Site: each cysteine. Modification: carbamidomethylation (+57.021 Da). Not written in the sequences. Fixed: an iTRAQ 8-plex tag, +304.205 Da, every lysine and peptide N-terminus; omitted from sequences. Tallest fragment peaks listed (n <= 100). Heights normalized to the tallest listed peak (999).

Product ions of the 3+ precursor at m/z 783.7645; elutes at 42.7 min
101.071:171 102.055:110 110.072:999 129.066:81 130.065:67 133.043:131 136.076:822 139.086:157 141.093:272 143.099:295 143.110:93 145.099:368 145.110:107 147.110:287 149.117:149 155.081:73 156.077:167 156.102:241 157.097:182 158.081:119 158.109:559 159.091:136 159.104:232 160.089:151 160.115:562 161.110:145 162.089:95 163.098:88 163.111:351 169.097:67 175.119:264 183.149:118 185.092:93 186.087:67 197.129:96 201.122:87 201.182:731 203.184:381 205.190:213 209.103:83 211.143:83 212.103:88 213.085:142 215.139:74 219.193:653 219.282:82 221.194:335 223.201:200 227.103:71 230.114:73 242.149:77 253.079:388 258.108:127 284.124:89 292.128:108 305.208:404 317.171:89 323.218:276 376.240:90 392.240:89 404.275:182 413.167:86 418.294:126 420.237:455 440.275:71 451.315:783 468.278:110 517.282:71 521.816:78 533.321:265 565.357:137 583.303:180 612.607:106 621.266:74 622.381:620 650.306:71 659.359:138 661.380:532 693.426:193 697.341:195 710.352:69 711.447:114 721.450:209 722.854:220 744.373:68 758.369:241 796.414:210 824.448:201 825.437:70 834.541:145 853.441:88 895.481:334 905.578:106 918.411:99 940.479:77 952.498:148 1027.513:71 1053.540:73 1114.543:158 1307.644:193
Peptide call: YDNVVPDAEHALVGNK, near certain, 99%
Chemical formula: C90[13C]14H165N27[15N]2O32 | Mass error: +5.6 ppm | Cleavages seen: 12 of 15 | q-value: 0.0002 | Measured neutral mass: 2348.272 Da
Ion assignments:
110.072 → imm. H
136.076 → imm. Y
451.315 → y_1
622.381 → y_3
895.481 → b_5
758.369 → b_11++
722.854 → b_10++
796.414 → b_4
721.450 → y_4
697.341 → b_3
1307.644 → b_9
583.303 → b_2
834.541 → y_5
565.357 → y_2
102.055 → imm. E
468.278 → b_1
905.578 → y_6
284.124 → internal PDA
413.167 → internal PDAE
521.816 → y_7++
621.266 → internal PDAEHA
440.275 → a_1

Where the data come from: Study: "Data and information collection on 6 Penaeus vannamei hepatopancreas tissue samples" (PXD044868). Organism: Penaeus vannamei. Experimental condition: material: hepatopancreas; treatment: white spot syndrome virus infection; time: 12 h post infection. The peptides come from proteins digested with trypsin. Instrument = Q Exactive HF.